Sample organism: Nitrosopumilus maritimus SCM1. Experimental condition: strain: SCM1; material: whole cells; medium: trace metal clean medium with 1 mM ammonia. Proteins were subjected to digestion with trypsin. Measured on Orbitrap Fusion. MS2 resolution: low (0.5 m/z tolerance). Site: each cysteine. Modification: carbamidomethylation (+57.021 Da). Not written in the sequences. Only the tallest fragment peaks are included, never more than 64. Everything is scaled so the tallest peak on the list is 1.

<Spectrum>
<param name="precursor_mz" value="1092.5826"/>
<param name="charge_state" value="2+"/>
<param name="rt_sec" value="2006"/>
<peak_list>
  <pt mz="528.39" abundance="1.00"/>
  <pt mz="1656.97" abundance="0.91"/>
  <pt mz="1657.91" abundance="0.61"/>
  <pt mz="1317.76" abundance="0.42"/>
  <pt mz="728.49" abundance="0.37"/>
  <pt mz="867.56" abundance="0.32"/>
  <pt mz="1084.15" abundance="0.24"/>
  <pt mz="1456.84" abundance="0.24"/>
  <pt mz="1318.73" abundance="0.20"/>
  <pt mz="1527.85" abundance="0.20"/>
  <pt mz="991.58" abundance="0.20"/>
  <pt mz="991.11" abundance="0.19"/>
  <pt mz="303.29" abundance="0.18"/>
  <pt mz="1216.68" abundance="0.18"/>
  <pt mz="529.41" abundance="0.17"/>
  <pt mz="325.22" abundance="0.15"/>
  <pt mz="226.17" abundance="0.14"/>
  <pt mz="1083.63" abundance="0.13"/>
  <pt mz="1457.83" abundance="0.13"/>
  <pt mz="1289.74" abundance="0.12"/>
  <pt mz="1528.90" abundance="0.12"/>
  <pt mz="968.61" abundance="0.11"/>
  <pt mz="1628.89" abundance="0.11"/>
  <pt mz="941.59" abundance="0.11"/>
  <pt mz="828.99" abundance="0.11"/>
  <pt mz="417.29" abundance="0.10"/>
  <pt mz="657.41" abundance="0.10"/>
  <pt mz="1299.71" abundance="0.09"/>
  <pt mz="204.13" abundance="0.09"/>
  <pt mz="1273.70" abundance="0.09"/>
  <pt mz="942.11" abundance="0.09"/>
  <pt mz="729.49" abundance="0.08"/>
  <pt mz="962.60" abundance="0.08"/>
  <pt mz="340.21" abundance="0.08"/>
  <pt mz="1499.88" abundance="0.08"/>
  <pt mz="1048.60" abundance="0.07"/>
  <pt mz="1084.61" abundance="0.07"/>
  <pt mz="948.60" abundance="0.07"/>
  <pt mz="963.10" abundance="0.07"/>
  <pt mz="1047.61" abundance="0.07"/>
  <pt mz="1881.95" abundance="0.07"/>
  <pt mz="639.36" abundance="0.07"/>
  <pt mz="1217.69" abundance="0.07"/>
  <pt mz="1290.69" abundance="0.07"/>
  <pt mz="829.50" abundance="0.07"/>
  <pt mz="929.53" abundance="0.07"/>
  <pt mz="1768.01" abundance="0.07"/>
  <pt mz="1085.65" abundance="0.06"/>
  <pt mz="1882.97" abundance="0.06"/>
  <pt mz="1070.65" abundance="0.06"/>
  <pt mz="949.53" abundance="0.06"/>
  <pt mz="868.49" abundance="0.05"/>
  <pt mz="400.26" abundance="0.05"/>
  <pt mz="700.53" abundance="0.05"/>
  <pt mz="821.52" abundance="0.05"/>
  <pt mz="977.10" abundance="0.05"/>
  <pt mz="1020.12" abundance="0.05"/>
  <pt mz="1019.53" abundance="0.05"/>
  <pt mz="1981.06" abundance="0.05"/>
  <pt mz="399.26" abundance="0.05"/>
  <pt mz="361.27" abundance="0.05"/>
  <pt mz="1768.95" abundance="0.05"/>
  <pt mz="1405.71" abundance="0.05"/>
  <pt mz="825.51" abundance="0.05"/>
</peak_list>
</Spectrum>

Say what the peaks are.
y2+	204.13
y3+	303.29
y5+	528.39
y6+	657.41
y8+	867.56
y9+	968.61
y13+	1456.84
y16+	1768.01
y17++	962.60
b3+	417.29
b6+	728.49
b7+	825.51
b9+	1085.65
b10+	1216.68
b11+	1317.76
b13+	1527.85
b14+	1656.97
b14++	828.99
b16+	1881.95
b16++	941.59
b17+	1981.06
b17++	991.11
b18++	1019.53
y6-H2O+	639.36
b3-H2O+	399.26
b3-NH3+	400.26
b11-H2O+	1299.71
a6+	700.53
a11+	1289.74
a13+	1499.88
a14+	1628.89
p-H2O++	1083.63
y5+ isotope	529.41
b6+ isotope	729.49
y8+ isotope	868.49
b10+ isotope	1217.69
b11+ isotope	1318.73
y13+ isotope	1457.83
b13+ isotope	1528.90
b14+ isotope	1657.91
y16+ isotope	1768.95
b16+ isotope	1882.97

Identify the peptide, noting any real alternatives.
YPRPTLPPYMTPIEPQVGK, 0.99